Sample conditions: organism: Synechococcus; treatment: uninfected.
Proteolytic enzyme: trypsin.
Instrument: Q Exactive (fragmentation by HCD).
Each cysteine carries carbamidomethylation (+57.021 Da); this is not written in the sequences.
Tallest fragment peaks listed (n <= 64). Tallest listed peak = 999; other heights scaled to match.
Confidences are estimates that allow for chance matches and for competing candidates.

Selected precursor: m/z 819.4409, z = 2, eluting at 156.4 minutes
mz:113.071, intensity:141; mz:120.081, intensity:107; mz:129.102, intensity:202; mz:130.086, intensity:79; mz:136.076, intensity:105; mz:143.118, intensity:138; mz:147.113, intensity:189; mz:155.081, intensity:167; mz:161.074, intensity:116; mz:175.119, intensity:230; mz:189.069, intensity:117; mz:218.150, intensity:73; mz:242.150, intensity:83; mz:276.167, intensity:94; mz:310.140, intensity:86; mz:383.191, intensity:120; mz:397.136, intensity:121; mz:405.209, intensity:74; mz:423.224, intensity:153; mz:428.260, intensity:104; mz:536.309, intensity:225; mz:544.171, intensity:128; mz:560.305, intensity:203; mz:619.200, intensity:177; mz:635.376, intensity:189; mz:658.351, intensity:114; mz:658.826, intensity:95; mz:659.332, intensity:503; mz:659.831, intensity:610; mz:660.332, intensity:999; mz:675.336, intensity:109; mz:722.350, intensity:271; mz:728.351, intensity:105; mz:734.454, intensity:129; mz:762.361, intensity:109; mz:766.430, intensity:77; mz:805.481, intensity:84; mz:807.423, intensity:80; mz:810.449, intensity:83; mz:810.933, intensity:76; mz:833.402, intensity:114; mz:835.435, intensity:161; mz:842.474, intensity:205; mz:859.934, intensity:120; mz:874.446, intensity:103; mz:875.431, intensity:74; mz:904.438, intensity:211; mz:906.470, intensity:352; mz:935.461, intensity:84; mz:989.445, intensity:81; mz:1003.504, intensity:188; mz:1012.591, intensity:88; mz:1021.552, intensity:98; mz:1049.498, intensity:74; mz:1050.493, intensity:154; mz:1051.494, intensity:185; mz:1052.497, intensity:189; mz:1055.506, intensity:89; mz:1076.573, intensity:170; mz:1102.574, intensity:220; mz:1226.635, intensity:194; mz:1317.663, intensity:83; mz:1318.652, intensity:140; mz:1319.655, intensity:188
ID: PPDLIVVAASN(deam)GENLK
Confidence in the match: 0.98
Modifications: deamidation on N11; Molecular formula: C72H120N18O25; Share of listed intensity explained: 25%; Bond coverage: 10 of 15
Annotated peaks: y1+ 147.113, y5+ 560.305, y6+ 675.336, y7+ 762.361, y8+ 833.402, y9+ 904.438, y10+ 1003.504, y11+ 1102.574, b3+ 310.140, b4+ 423.224, b5+ 536.309, b6+ 635.376, b8+ 805.481, y1-H2O+ 129.102, y1-NH3+ 130.086, b4-H2O+ 405.209, precursor-NH3++ 810.933, internal VAA 242.150